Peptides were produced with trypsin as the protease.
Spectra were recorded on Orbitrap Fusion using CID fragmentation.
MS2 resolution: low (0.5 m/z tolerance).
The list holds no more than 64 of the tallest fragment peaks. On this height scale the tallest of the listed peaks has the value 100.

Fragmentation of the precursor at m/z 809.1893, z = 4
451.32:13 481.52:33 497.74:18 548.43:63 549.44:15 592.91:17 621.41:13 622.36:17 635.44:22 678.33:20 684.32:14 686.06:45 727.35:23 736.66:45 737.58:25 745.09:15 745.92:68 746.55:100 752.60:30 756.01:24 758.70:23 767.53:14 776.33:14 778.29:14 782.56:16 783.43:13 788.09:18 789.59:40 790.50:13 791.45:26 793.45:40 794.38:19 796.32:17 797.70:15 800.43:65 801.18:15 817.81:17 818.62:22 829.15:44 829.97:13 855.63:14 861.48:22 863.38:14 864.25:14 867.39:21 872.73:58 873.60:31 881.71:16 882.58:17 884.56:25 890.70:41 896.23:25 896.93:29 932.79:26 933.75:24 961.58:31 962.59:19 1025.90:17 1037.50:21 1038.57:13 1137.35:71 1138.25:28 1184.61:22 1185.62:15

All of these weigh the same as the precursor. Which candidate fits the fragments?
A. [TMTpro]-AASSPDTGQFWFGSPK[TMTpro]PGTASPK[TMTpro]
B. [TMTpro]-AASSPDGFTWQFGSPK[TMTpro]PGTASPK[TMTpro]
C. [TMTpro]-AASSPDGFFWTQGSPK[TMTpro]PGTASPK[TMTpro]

Best fit: C

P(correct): 0.99
Peak assignments:
* 451.32 = y(1)
* 481.52 = y(7)^2
* 548.43 = y(2)
* 549.44 = y(2)+i
* 621.41 = b(4)
* 635.44 = y(3)
* 736.66 = b(11)^2
* 789.59 = y(10)^2 or y(5)-H2O
* 800.43 = b(12)^2
* 829.15 = b(13)^2
* 872.73 = b(14)^2
* 890.70 = b(7)
* 932.79 = y(13)^2
* 961.58 = y(7)
* 962.59 = y(7)+i
* 1025.90 = y(14)^2
* 1037.50 = b(8)
* 1038.57 = b(8)+i
* 1137.35 = b(16)^2
* 1184.61 = b(9)